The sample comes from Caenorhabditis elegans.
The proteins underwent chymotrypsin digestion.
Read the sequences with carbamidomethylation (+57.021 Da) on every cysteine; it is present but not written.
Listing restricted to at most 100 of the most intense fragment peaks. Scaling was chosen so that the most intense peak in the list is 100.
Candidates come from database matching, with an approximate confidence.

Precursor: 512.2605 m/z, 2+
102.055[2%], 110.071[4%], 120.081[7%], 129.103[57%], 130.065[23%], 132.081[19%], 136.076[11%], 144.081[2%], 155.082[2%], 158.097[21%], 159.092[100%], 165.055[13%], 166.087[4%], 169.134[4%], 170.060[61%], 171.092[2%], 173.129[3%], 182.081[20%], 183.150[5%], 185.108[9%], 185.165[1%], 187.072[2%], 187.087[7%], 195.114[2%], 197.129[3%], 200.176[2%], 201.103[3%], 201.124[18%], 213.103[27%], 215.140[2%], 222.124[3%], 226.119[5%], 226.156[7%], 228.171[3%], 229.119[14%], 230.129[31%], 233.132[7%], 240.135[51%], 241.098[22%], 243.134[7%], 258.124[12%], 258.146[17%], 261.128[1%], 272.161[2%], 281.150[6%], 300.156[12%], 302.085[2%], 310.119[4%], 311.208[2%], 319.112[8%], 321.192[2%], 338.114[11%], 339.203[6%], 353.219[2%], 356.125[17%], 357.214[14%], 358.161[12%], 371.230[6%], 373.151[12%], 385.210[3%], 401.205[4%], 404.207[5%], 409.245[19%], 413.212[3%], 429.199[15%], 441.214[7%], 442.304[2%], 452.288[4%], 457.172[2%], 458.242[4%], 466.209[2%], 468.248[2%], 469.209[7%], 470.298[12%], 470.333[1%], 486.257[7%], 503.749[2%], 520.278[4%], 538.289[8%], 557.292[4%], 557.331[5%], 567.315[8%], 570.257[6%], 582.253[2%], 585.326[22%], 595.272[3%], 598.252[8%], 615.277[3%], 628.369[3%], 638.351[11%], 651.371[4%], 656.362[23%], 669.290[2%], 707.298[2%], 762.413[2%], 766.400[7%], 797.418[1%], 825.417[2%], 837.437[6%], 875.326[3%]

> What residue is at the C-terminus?
Tyrosine, written Y.

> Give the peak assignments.
182.081 y1+ +Y
281.150 y2+ +V
409.245 y3+ +K
538.289 y4+ +E
651.371 y5+ +I
766.400 y6+ +D
837.437 y7+ +A
258.124 b2+ +WA
373.151 b3+ +D
615.277 b5+ +IE
520.278 y4-H2O+
825.417 b7-NH3+
413.212 b7-NH3++
230.129 a2+
503.749 precursor-NH3++
300.156 int(ADI)
339.203 int(EKV-H2O)
353.219 int(IEK-H2O)
357.214 int(EKV)
358.161 int(DIE)
371.230 int(IEK)
429.199 int(ADIE)
470.298 int(IEKV)
486.257 int(DIEK)
102.055 immonium E
136.076 immonium Y
159.092 immonium W

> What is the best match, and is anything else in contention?
- WADIEKVY (prob. 0.99)

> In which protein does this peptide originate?
Large ribosomal subunit protein uL4 (rpl-4, O02056), residues 176 to 183.

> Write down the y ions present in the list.
y1, y2, y3, y4, y5, y6 and y7.

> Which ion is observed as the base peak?
The m/z 159.092 peak is immonium W, meaning the immonium ion of tryptophan.

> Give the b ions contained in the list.
b2, b3 and b5.